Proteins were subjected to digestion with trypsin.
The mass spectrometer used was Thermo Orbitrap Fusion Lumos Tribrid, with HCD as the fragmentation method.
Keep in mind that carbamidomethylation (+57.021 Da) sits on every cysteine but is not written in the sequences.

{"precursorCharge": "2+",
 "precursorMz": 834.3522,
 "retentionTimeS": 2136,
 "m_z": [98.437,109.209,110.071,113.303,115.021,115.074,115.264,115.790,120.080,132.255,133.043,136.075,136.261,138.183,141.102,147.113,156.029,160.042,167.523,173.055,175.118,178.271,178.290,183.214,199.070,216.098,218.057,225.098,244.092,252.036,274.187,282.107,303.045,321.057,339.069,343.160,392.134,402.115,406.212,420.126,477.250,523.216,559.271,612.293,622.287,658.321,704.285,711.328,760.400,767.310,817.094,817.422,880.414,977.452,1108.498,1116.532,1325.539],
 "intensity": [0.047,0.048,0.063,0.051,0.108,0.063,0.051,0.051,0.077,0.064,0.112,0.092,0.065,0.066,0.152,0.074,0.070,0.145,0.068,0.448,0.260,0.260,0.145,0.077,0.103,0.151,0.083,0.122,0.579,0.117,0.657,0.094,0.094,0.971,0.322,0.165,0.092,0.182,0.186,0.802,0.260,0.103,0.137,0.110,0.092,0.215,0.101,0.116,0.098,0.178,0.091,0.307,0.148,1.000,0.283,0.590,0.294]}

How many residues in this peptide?
Length: 15 residues.

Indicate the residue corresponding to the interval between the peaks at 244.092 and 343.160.
Observed 99.068, residue mass 99.068, matched to valine (V).

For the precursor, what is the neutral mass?
1666.690 Da, the result of (m/z minus 1.00728) times 2.

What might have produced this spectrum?
DGAVGCMPLCSMDVR (99%)

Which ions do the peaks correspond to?
ion	m/z
immonium C(cam)	133.04
b2	173.06
y1	175.12
a3	216.10
b3	244.09
y2	274.19
b4	343.16
y6	767.31
y8	977.45
y9	1108.50
y11	1325.54